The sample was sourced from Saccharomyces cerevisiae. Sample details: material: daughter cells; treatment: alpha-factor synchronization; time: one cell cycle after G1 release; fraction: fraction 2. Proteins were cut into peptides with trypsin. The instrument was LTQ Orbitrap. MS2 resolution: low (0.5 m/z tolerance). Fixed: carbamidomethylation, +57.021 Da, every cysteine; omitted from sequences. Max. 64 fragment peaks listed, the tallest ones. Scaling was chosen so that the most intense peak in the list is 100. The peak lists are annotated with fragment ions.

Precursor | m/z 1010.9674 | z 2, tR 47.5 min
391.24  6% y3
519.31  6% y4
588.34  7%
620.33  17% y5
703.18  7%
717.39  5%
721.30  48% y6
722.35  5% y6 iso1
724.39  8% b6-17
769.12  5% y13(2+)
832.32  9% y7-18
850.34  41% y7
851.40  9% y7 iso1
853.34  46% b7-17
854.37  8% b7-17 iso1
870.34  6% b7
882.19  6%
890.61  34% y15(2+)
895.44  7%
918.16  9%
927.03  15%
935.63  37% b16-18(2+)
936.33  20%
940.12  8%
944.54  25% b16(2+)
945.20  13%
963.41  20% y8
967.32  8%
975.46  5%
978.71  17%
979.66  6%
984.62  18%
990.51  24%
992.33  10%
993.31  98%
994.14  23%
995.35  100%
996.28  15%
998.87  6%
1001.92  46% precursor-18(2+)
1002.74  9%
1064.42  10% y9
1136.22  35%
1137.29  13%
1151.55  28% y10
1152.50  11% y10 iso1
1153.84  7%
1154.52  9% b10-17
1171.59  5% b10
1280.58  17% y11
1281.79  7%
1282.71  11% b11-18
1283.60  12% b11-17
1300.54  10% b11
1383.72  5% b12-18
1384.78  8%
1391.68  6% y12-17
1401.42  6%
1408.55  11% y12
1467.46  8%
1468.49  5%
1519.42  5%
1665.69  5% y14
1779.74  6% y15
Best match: QINEQQESTLETTQKED (0.99)
Modified residues: none
Formula: C81H133N23O37
Monoisotopic mass: 2019.9233 Da
Precursor error: -1.5 ppm
Intensity explained: 50%
Bonds covered: 14 of 16
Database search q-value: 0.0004
Neutral mass: 2019.920 Da
Order not fixed by the main ion series: Q1-I2, K15-E16